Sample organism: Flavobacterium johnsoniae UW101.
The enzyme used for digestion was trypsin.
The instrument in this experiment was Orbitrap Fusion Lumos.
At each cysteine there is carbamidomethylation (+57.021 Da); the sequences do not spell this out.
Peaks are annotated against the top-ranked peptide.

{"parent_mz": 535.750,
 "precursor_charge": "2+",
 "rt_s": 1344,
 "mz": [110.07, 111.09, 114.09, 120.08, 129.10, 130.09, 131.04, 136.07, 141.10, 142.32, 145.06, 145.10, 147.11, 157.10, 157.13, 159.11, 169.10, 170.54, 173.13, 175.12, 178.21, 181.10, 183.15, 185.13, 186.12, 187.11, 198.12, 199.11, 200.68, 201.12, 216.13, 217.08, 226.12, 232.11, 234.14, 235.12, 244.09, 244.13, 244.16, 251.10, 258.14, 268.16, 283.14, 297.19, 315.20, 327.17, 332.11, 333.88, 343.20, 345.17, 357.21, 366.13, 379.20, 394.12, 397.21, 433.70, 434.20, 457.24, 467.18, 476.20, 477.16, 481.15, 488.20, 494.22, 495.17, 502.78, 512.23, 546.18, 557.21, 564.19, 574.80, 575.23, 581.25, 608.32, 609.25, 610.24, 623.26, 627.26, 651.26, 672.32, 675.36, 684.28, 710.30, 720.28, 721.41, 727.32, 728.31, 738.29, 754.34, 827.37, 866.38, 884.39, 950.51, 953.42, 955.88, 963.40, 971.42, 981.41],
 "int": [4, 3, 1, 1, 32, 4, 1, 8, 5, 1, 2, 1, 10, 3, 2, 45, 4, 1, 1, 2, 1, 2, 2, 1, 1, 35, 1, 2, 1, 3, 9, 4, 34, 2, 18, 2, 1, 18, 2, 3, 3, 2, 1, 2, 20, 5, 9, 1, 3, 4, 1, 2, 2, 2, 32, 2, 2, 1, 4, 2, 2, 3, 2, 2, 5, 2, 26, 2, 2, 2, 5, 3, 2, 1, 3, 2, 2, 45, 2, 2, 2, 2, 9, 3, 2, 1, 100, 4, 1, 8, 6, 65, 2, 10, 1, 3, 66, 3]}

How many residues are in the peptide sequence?
Residue count: 10.

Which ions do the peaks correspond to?
ion	m/z
y_1 +K	147.11
y_2 +S	234.14
y_3 +Y	397.21
y_4 +D	512.23
y_5 +N[Deamidated]	627.26
y_6 +T	728.31
y_7 +V	827.37
y_8 +G	884.39
y_9 +S	971.42
b_2 +VS	187.11
b_3 +G	244.13
b_4 +V	343.20
y_1-H2O	129.10
y_1-NH3	130.09
y_3-H2O	379.20
y_4-H2O	494.22
y_5-H2O	609.25
y_6-H2O	710.30
y_8-H2O	866.38
y_8-H2O++	433.70
y_9-H2O	953.42
b_2-H2O	169.10
b_3-H2O	226.12
a_2	159.11
a_3	216.13
a_4	315.20
internal SG	145.06
internal GV	157.10
internal VT-CO	173.13
internal VT	201.12
internal TN[Deamidated]	217.08
internal YS	251.10
internal GVT	258.14
internal TN[Deamidated]D	332.11
internal SGVT	345.17
internal DYS	366.13
internal N[Deamidated]DY	394.12
internal N[Deamidated]DYS	481.15
internal TN[Deamidated]DY	495.17
imm Y	136.07

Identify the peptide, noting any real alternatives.
VSGVTN[Deamidated]DYSK 0.99

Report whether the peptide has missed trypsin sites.
No.

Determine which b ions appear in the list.
b2, b3 and b4.

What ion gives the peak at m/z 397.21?
The ion observed at m/z 397.21 is y_3. It represents the last 3 residues (YSK), charge 1+.

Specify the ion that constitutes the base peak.
m/z: 728.31 | Ion: y_6 | Description: the last 6 residues (TNDYSK), charge 1+